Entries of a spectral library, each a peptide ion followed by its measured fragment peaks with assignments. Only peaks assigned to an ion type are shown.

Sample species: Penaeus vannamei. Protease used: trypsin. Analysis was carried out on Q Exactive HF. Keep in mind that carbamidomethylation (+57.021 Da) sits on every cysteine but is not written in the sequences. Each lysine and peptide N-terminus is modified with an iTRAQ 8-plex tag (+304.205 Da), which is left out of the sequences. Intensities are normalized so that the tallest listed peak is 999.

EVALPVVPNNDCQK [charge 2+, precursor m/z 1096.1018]
BEGIN PEAKS
169.134 20 "internal PV-CO"
197.129 42 "internal PV"
296.198 25 "internal PVV"
305.210 82 "whole tag"
326.146 20 "internal PNN"
406.258 55 "a1"
434.253 583 "b1"
441.172 46 "internal PNND"
451.316 153 "y1"
505.327 90 "a2"
533.322 410 "b2"
562.352 22 "y2-NH3"
576.366 76 "a3"
579.377 24 "y2"
601.205 21 "internal PNNDC"
604.359 999 "b3"
689.448 132 "a4"
717.443 722 "b4"
729.260 28 "internal PNNDCQ"
739.406 152 "y3"
814.496 41 "b5"
854.438 32 "y4"
885.567 23 "a6"
913.567 138 "b6"
968.480 31 "y5"
984.639 20 "a7"
1012.636 138 "b7"
1082.520 20 "y6"
1162.541 54 "y7-NH3"
1179.573 378 "y7"
1278.631 58 "y8"
1457.723 33 "y10-NH3"
1474.765 217 "y10"
1587.864 34 "y11"
END PEAKS
Match confidence: 99%

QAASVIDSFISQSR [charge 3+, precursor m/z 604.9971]
BEGIN PEAKS
175.119 335 "y1"
262.151 146 "y2"
390.210 207 "y3"
433.267 638 "b1"
460.216 116 "y4-NH3"
477.241 999 "y4"
504.304 496 "b2"
575.342 424 "b3"
590.326 924 "y5"
644.363 926 "b4-H2O"
662.372 742 "b4"
733.450 131 "a5"
737.393 374 "y6"
743.431 342 "b5-H2O"
761.443 651 "b5"
824.427 576 "y7"
939.454 739 "y8"
989.557 119 "b7"
1052.540 253 "y9"
1058.580 180 "b8-H2O"
END PEAKS
Match confidence: 99%

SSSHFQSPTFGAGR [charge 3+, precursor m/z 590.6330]
BEGIN PEAKS
110.072 999 "Imm-H"
175.119 205 "y1"
343.181 86 "b4-H2O²⁺"
352.187 299 "b4²⁺"
392.241 83 "b1"
425.721 76 "b5²⁺"
489.751 96 "b6²⁺"
490.246 58 "y5-NH3"
507.271 72 "y5"
548.293 123 "b3-H2O"
566.308 215 "b3"
608.318 72 "y6"
703.367 134 "b4"
705.369 226 "y7"
792.398 221 "y8"
903.432 79 "y9-NH3"
920.460 128 "y9"
1067.530 80 "y10"
END PEAKS
Match confidence: 99%

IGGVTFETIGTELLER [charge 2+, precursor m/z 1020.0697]
BEGIN PEAKS
175.119 377 "y1"
390.299 202 "a1"
418.294 999 "b1"
475.315 171 "b2"
530.335 107 "y4"
532.336 146 "b3"
631.415 111 "b4"
817.445 132 "y7"
1031.583 122 "y9"
1621.847 312 "y15"
END PEAKS
Match confidence: 99%

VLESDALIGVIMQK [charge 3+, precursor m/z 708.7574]
BEGIN PEAKS
102.056 116 "Imm-E"
104.053 118 "Imm-M"
129.103 98 "internal GV-CO"
157.097 105 "internal GV"
270.181 133 "internal IGV"
305.209 236 "whole tag"
355.711 114 "y3²⁺"
404.279 298 "b1"
451.316 789 "y1"
517.369 206 "b2"
562.348 344 "y2-NH3"
579.375 416 "y2"
646.402 154 "b3"
710.416 586 "y3"
823.504 280 "y4"
848.462 378 "b5"
919.503 881 "b6"
979.590 233 "y6"
1032.587 999 "b7"
1145.661 121 "b8"
1202.694 343 "b9"
1301.754 70 "b10"
END PEAKS
Match confidence: 99%